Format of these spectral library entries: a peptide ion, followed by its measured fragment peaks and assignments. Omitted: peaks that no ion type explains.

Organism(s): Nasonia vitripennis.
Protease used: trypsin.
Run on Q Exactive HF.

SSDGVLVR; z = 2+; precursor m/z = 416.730
60.045;54 [a1]  72.081;24 [immonium V]
86.097;73 [immonium L/I]  129.102;35 [internal-GV-CO]
147.076;100 [a2]  157.061;27 [b2-H2O]
157.097;36 [internal-GV]  175.071;63 [b2]
175.119;65 [y1]  203.066;5 [internal-SD]
272.087;18 [b3-H2O]  272.122;7 [internal-DGV]
274.187;19 [y2]  347.117;9 [b4]
387.270;78 [y3]  486.339;14 [y4]
543.361;79 [y5]  658.387;55 [y6]
Probability correct: 99%